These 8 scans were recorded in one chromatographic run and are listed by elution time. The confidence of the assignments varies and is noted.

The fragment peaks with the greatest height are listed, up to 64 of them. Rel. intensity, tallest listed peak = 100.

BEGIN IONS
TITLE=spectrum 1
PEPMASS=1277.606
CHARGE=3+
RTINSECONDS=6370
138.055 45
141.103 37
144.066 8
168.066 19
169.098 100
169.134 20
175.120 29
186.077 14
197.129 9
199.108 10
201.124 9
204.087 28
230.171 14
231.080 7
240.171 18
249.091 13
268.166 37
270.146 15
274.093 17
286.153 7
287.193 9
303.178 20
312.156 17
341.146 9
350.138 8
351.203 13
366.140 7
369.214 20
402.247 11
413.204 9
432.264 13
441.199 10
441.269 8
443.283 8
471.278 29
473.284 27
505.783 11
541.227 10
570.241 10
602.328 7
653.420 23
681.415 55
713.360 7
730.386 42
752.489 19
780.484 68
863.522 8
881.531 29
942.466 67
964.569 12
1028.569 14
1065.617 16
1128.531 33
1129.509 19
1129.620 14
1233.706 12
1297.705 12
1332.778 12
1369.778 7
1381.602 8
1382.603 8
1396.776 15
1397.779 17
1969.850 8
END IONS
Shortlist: {"[TMT6plex]-GPSPLVTM[Oxidation]TPAVPAVT[Phospho]PVDEESSDGEPDQEAVQR": "60%", "[TMT6plex]-GPSPLVTM[Oxidation]TPAVPAVTPVDEESS[Phospho]DGEPDQEAVQR": "20%", "[TMT6plex]-GPSPLVTM[Oxidation]TPAVPAVTPVDEES[Phospho]SDGEPDQEAVQR": "20%"}
The site of the modification is ambiguous.
Protein: Serine/threonine-protein kinase SIK3 (Sik3, Q6P4S6)
Protein positions: 570-603
Interpreted peaks for the first candidate: 141.103 -> internal PA-CO, 169.098 -> internal PA, 169.134 -> internal VP-CO, 175.120 -> y1, 197.129 -> internal VP, 199.108 -> internal TP, 201.124 -> internal VT, 230.171 -> tag ion, 231.080 -> internal TM[Oxidation]-H2O, 249.091 -> internal TM[Oxidation], 268.166 -> internal PAV, 270.146 -> internal TPA, 286.153 -> y2-NH3, 287.193 -> b1, 303.178 -> y2, 312.156 -> internal PVD, 341.146 -> internal PDQ, 350.138 -> internal TM[Oxidation]T, 369.214 -> internal TPAV, 402.247 -> y3, 441.199 -> internal PVDE, 443.283 -> a3, 471.278 -> b3, 473.284 -> y4, 541.227 -> internal PDQEA, 570.241 -> internal PVDEE, 602.328 -> y5, 653.420 -> a5, 681.415 -> b5, 713.360 -> y6-NH3, 730.386 -> y6, 752.489 -> a6, 780.484 -> b6, 863.522 -> b7-H2O, 881.531 -> b7, 942.466 -> y8, 964.569 -> b8-CH4SO, 1028.569 -> b8, 1065.617 -> b9-CH4SO, 1128.531 -> y10, 1129.620 -> b9, 1233.706 -> b11-CH4SO, 1297.705 -> b11, 1332.778 -> b12-CH4SO, 1396.776 -> b12, 1397.779 -> b12 isotope

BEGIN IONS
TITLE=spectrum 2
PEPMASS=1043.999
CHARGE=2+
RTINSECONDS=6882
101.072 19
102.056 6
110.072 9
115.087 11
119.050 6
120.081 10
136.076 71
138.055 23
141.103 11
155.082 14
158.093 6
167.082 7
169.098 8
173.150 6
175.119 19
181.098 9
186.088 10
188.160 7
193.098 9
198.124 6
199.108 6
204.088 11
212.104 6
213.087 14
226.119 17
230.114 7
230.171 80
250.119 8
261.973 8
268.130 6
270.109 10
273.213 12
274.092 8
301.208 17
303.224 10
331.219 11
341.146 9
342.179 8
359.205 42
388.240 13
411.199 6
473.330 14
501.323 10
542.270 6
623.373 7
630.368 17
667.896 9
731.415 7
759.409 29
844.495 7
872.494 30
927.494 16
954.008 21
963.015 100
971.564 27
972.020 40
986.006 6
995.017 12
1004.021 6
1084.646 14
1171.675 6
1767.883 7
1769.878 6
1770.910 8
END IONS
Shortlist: {"[TMT6plex]-TGLEELVLSEM[Oxidation]NS[Phospho]PSR": "99%"}
Modified residues: a TMT 6/10/11-plex tag on the N-terminus, oxidation on M11 and phosphorylation on S13
Monoisotopic mass: 2085.9856 Da
Protein: GRIP1-associated protein 1 (Gripap1, Q8VD04)
Protein positions: 608-623
Order not shown by the fragments: E10-S13, P14-S15
Interpreted peaks: 102.056 -> Imm-E, 158.093 -> y1-NH3, 175.119 -> y1, 230.171 -> tag ion, 303.224 -> a1, 331.219 -> b1, 342.179 -> y3-NH3, 359.205 -> y3, 388.240 -> b2, 473.330 -> a3, 501.323 -> b3, 542.270 -> y5-H3PO4, 630.368 -> b4, 731.415 -> a5, 759.409 -> b5, 844.495 -> a6, 872.494 -> b6, 971.564 -> b7, 995.017 -> prec-H3PO4^2+, 1084.646 -> b8, 1171.675 -> b9

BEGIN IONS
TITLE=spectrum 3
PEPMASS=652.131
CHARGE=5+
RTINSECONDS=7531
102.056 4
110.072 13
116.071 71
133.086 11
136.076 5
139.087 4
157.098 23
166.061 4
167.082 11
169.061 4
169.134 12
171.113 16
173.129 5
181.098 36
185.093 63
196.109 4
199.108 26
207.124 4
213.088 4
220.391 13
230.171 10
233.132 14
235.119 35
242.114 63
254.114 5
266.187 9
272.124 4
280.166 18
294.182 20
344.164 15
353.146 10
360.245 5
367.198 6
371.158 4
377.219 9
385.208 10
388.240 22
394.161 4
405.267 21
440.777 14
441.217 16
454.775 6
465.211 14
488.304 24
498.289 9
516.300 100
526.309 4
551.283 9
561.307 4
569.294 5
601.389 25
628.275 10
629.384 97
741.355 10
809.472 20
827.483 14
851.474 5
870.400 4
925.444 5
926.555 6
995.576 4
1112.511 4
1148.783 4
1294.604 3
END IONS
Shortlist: {"[TMT6plex]-GTQLPTVS[Phospho]PSPPVM[Oxidation]IPTVPHTEYIEGSP": "50%", "[TMT6plex]-GTQLPTVSPS[Phospho]PPVM[Oxidation]IPTVPHTEYIEGSP": "20%", "[TMT6plex]-GTQLPTVSPSPPVM[Oxidation]IPTVPHTEYIEGS[Phospho]P": "20%"}
The site of the modification is ambiguous.
Protein: Microtubule-associated protein 6 (Map6, Q7TSJ2)
Protein positions: 879-906
Interpreted peaks for the first candidate: 102.056 -> Imm-E, 110.072 -> Imm-H, 116.071 -> y1, 136.076 -> Imm-Y, 171.113 -> internal PT-CO, 181.098 -> internal PT-H2O, 185.093 -> y2-H2O, 199.108 -> internal PT, 207.124 -> internal PH-CO, 230.171 -> tag ion, 235.119 -> internal PH, 242.114 -> y3-H2O, 294.182 -> internal PPV, 344.164 -> internal PVM[Oxidation], 360.245 -> a2, 371.158 -> y4-H2O, 388.240 -> b2, 394.161 -> internal TEY, 441.217 -> internal PPVM[Oxidation], 465.211 -> internal PHTE, 488.304 -> a3, 498.289 -> b3-H2O, 516.300 -> b3, 601.389 -> a4, 628.275 -> internal PHTEY, 629.384 -> b4, 741.355 -> internal PHTEYI, 809.472 -> b6-H2O, 827.483 -> b6, 926.555 -> b7, 995.576 -> b8-H3PO4

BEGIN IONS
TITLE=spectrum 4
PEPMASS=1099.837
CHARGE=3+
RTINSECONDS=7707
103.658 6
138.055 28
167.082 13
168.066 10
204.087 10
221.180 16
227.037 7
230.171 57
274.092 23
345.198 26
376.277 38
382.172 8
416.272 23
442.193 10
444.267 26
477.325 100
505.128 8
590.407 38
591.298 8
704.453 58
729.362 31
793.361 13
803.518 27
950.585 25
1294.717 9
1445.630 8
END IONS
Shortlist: {"[TMT6plex]-DVM[Oxidation]SDETNNEETES[Phospho]PSQEFVNITK[TMT6plex]": "55%", "[TMT6plex]-DVM[Oxidation]SDET[Phospho]NNEETESPSQEFVNITK[TMT6plex]": "20%", "[TMT6plex]-DVM[Oxidation]SDETNNEET[Phospho]ESPSQEFVNITK[TMT6plex]": "10%"}
The site of the modification is ambiguous.
Protein: Microtubule-associated protein 1B (Map1b, P14873)
Protein positions: 1138-1161
Interpreted peaks for the first candidate: 230.171 -> tag ion, 345.198 -> b1, 376.277 -> y1, 416.272 -> a2, 442.193 -> internal PSQE, 444.267 -> b2, 477.325 -> y2, 590.407 -> y3, 591.298 -> b3, 704.453 -> y4, 729.362 -> b5-CH4SO, 793.361 -> b5, 803.518 -> y5, 950.585 -> y6, 1294.717 -> y9, 1445.630 -> b11-CH4SO

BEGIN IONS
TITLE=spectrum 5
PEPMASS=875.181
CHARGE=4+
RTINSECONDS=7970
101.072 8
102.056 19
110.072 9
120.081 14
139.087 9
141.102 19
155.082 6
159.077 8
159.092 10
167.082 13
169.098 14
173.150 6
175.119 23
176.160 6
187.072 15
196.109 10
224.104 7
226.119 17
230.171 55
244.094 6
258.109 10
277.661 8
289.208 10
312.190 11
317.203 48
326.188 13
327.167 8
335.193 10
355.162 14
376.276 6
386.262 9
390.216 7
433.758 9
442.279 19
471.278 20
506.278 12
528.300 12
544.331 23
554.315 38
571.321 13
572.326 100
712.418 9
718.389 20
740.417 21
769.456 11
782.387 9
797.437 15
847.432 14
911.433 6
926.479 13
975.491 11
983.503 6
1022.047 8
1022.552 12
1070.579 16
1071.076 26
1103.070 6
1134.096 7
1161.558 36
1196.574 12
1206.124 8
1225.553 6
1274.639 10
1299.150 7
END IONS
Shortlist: {"[TMT6plex]-SPGTPAGEGSGS[Phospho]PPK[TMT6plex]WQIGEQEFEALM[Oxidation]R": "75%", "[TMT6plex]-SPGTPAGEGS[Phospho]GSPPK[TMT6plex]WQIGEQEFEALM[Oxidation]R": "15%"}
The site of the modification is ambiguous.
Protein: Alpha-adducin (Add1, Q9QYC0)
Protein positions: 355-382
Interpreted peaks for the first candidate: 101.072 -> Imm-Q, 102.056 -> Imm-E, 120.081 -> Imm-F, 159.092 -> Imm-W, 175.119 -> y1, 226.119 -> internal PAG, 230.171 -> tag ion, 244.094 -> internal GEG, 258.109 -> internal AGE, 289.208 -> a1, 317.203 -> b1, 327.167 -> internal GTPA, 355.162 -> internal PAGE, 386.262 -> a2, 442.279 -> y4-CH4SO, 471.278 -> b3, 506.278 -> y4, 544.331 -> a4, 554.315 -> b4-H2O, 571.321 -> y5-CH4SO, 572.326 -> b4, 712.418 -> a6, 718.389 -> y6-CH4SO, 740.417 -> b6, 769.456 -> internal PK[TMT6plex]WQ, 782.387 -> y6, 797.437 -> b7, 847.432 -> y7-CH4SO, 911.433 -> y7, 926.479 -> b8, 975.491 -> y8-CH4SO, 983.503 -> b9, 1161.558 -> y10-CH4SO, 1196.574 -> b12-H3PO4, 1225.553 -> y10, 1274.639 -> y11-CH4SO

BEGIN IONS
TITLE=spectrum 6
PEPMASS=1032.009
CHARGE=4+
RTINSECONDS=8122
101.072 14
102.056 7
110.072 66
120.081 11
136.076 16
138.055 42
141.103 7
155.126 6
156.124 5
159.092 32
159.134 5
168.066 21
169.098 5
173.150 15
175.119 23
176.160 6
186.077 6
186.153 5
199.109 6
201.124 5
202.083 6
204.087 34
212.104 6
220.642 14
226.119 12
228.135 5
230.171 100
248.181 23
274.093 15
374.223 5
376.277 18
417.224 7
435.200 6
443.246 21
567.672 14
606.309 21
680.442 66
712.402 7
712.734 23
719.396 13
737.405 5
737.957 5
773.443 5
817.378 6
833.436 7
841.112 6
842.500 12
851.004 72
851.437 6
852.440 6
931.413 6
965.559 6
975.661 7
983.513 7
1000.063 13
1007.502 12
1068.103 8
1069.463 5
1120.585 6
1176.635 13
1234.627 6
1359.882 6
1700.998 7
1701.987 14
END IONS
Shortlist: {"[TMT6plex]-SGS[Phospho]YLNSSINSAWSEHS[Phospho]LDPEDIRDELK[TMT6plex]K[TMT6plex]": "65%", "[TMT6plex]-SGS[Phospho]YLNSSINS[Phospho]AWSEHSLDPEDIRDELK[TMT6plex]K[TMT6plex]": "15%", "[TMT6plex]-SGS[Phospho]YLNSSINSAWS[Phospho]EHSLDPEDIRDELK[TMT6plex]K[TMT6plex]": "15%"}
The site of the modification is ambiguous.
Protein: Metabotropic glycine receptor (Gpr158, Q8C419)
Protein positions: 692-720
Interpreted peaks for the first candidate: 102.056 -> Imm-E, 110.072 -> Imm-H, 136.076 -> Imm-Y, 159.092 -> Imm-W, 201.124 -> internal SI, 202.083 -> internal NS, 228.135 -> internal LN, 230.171 -> tag ion, 374.223 -> b2, 376.277 -> y1, 443.246 -> b3-H3PO4, 567.672 -> y10^3+, 606.309 -> b4-H3PO4, 680.442 -> y7^2+, 719.396 -> b5-H3PO4, 737.957 -> y8^2+, 817.378 -> b5, 833.436 -> b6-H3PO4, 842.500 -> y10-NH3^2+, 851.004 -> y10^2+, 931.413 -> b6, 975.661 -> y4, 1007.502 -> y21^3+, 1068.103 -> y14-H3PO4^2+, 1120.585 -> b9-H3PO4, 1234.627 -> b10-H3PO4, 1359.882 -> y7, 1700.998 -> y10

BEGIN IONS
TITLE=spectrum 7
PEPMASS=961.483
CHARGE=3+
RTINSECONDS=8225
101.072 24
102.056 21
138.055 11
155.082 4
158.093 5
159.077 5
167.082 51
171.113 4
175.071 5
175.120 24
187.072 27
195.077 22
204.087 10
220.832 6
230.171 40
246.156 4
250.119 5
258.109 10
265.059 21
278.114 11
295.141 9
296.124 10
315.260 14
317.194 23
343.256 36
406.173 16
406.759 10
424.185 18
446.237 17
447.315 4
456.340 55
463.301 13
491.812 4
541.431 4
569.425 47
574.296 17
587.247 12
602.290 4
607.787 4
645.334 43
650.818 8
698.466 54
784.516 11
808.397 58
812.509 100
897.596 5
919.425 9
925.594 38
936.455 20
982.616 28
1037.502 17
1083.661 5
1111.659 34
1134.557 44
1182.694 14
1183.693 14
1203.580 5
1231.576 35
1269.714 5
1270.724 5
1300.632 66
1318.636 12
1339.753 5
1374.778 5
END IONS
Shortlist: {"[TMT6plex]-ILLENLGEASSQPS[Phospho]PTQYAQEAAR": "98%"}
Modified residues: a TMT 6/10/11-plex tag on the N-terminus and phosphorylation on S14
Monoisotopic mass: 2881.4062 Da
Protein: Intermembrane lipid transfer protein VPS13C (Vps13c, Q8BX70)
Protein positions: 1878-1901
Order not shown by the fragments: S10-S14
Interpreted peaks: 101.072 -> Imm-Q, 102.056 -> Imm-E, 158.093 -> y1-NH3, 159.077 -> internal AS, 171.113 -> internal LG, 175.071 -> internal SS, 175.120 -> y1, 187.072 -> internal GE, 230.171 -> tag ion, 246.156 -> y2, 258.109 -> internal QE, 265.059 -> internal PS[Phospho], 315.260 -> a1, 317.194 -> y3, 343.256 -> b1, 446.237 -> y4, 456.340 -> b2, 541.431 -> a3, 569.425 -> b3, 574.296 -> y5, 602.290 -> y11-H3PO4^2+, 645.334 -> y6, 650.818 -> y12-H3PO4^2+, 698.466 -> b4, 784.516 -> a5, 808.397 -> y7, 812.509 -> b5, 897.596 -> a6, 919.425 -> y8-NH3, 925.594 -> b6, 936.455 -> y8, 982.616 -> b7, 1037.502 -> y9, 1083.661 -> a8, 1111.659 -> b8, 1134.557 -> y10, 1182.694 -> b9, 1183.693 -> b9 isotope, 1203.580 -> y11-H3PO4, 1300.632 -> y12-H3PO4

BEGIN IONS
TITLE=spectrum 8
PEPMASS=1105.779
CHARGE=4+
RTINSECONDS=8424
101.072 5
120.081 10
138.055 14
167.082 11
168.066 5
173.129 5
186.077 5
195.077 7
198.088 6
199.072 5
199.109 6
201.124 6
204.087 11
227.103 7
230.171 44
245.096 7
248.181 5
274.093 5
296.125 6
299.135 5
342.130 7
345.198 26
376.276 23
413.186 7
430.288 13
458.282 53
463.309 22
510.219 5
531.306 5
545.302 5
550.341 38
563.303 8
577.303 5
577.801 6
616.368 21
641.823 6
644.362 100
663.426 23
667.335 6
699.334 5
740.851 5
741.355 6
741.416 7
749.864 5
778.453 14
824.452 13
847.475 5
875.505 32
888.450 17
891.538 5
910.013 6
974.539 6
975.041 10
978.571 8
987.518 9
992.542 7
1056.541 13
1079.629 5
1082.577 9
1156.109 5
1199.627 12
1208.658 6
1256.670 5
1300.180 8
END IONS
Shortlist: {"[TMT6plex]-DLWPM[Oxidation]VS[Phospho]PEDTQSLSFSEES[Phospho]PSK[TMT6plex]ETSLDISSK[TMT6plex]": "95%"}
Modified residues: a TMT 6/10/11-plex tag on the N-terminus, oxidation on M5, phosphorylation on S7, phosphorylation on S20, a TMT 6/10/11-plex tag on K23 and a TMT 6/10/11-plex tag on K32
Monoisotopic mass: 4419.0614 Da
Protein: Microtubule-associated protein 1A (Map1a, Q9QYR6)
Protein positions: 1171-1202
Order not shown by the fragments: S7-S20, P21-K23, E24-T25
Interpreted peaks: 101.072 -> Imm-Q, 120.081 -> Imm-F, 173.129 -> internal SL-CO, 199.109 -> internal PE-CO, 201.124 -> internal SL, 227.103 -> internal PE, 230.171 -> tag ion, 245.096 -> internal PM[Oxidation], 342.130 -> internal PED, 345.198 -> b1, 376.276 -> y1, 430.288 -> a2, 458.282 -> b2, 463.309 -> y2, 531.306 -> y8-H2O^2+, 550.341 -> y3, 616.368 -> a3, 644.362 -> b3, 663.426 -> y4, 741.416 -> b4, 778.453 -> y5, 824.452 -> b5-CH4SO, 875.505 -> y12^2+, 888.450 -> b5, 891.538 -> y6, 910.013 -> y13-H3PO4^2+, 974.539 -> y14-H3PO4^2+, 975.041 -> y14-H3PO4^2+ isotope, 978.571 -> y7, 987.518 -> b6, 1056.541 -> b7-H3PO4, 1082.577 -> y16-H3PO4^2+, 1156.109 -> y17-H3PO4^2+, 1199.627 -> y18-H3PO4^2+, 1208.658 -> y9

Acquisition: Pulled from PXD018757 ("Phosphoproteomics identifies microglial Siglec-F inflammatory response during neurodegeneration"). The sample material stems from Mus musculus. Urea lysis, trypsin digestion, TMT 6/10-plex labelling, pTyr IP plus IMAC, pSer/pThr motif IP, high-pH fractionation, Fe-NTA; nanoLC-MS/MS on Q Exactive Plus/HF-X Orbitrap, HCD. Conditions of this sample: method: TMT labelled, phosphopeptide enrichment, LC-MS/MS. Proteolysis: trypsin. Fragmentation was done with HCD.